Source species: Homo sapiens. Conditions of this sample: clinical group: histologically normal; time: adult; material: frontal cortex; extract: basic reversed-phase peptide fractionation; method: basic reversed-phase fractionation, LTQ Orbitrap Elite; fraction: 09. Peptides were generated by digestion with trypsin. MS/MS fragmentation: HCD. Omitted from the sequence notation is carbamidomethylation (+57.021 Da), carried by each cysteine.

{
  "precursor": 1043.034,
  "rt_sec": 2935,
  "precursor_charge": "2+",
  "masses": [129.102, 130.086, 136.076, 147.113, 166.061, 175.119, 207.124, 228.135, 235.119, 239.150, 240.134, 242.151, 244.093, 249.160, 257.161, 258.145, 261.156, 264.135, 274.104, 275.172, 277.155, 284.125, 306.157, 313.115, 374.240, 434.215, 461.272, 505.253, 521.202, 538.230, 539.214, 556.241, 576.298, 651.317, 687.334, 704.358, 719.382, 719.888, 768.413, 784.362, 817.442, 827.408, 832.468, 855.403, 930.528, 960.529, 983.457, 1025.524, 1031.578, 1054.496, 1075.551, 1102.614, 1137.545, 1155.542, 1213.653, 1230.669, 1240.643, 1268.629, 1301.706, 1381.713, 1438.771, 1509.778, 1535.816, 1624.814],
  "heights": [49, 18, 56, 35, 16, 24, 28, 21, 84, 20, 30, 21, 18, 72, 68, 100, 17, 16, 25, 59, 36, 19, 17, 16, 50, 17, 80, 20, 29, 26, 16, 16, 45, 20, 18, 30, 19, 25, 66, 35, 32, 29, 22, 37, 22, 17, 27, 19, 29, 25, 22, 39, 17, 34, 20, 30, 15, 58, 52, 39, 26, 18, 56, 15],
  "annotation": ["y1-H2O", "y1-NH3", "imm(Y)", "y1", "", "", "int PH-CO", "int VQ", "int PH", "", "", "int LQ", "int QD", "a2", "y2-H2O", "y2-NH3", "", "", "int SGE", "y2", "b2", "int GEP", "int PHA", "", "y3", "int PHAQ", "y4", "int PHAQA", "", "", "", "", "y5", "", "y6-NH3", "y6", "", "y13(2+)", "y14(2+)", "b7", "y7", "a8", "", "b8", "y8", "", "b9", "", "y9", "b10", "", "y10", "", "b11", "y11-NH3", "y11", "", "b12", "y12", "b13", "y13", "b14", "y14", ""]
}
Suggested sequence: LYSGEPHAQATLLQDSVQK
Confidence in the match: 0.99
Modifications: none; Molecular formula: C91H145N25O31; Calculated monoisotopic mass: 2084.0538 Da; Intensity explained: 81%; Backbone bonds with an ion: 15 of 18; Protein match: NAC-alpha domain-containing protein 1 (NACAD, O15069); Taxon: Homo sapiens; Order taken from the database: L1-Y2, S3-E5